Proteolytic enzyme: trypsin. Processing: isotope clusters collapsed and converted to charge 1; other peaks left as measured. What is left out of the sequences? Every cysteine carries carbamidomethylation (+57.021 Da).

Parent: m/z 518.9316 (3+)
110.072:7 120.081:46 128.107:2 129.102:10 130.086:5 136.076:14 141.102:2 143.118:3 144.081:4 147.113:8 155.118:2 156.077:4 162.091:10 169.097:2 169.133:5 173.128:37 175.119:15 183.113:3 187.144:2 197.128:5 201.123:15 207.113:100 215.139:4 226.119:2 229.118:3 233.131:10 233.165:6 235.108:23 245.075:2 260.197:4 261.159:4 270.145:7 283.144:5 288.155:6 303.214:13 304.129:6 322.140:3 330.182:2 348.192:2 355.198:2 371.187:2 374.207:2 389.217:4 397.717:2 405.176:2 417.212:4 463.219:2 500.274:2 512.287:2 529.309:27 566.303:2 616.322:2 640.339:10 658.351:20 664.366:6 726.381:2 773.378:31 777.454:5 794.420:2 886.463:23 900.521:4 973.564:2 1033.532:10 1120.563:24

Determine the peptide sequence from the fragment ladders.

The uncharged mass of the precursor at m/z 518.9316 (3+) is 1553.773 Da.

The y ions, taken from the C-terminus, build up from water plus a proton (19.018):
y1 175.119: +156.101 = R
y2 303.214: +128.095 = K
y4 529.309: +226.095 = tentatively E + P, order unknown
y5 658.351: +129.042 = E
y6 773.378: +115.027 = D
y7 886.463: +113.085 = L/I
y8 1033.532: +147.069 = F
y9 1120.563: +87.031 = S
Difference between MH+ and the last y ion: 434.22 = unidentified residues

b ions in order from the N-terminus, measured from a proton (1.007):
b2 235.108: +234.101 = tentatively A + Y, or F + S, or H + P, order unknown
b3 322.140: +87.032 = S

Joining the ladders at b 322.140 and y 1120.563: 113.08 = L/I

That gives [gap 234.101]SLSFLDE[gap 226.095]KR; these steps do not settle the rest. Mass does not tell L from I, so L stands for either.

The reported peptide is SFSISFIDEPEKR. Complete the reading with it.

SF weighs 234.100, for the gap of 234.101.
PE weighs 226.095, for the gap of 226.095.
Whole peptide: calculated 1553.773 Da, measured 1553.773.

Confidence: 0.99
Identified fragments: F immonium (120.081), internal-SI-CO (173.128), y1 (175.119), internal-SI-H2O (183.113), internal-SI (201.123), a2 (207.113), internal-ID (229.118), internal-FI-CO (233.165), b2 (235.108), internal-DE (245.075), internal-FI (261.159), internal-SIS-H2O (270.145), internal-SIS (288.155), y2 (303.214), b3-H2O (304.129), b3 (322.140), internal-FSI-H2O (330.182), internal-FSI (348.192), internal-PEK (355.198), b4-H2O (417.212), internal-SFID (463.219), y4-NH3 (512.287), y4 (529.309), y5-H2O (640.339), y5 (658.351), y6 (773.378), y7 (886.463), y8 (1033.532), y9 (1120.563)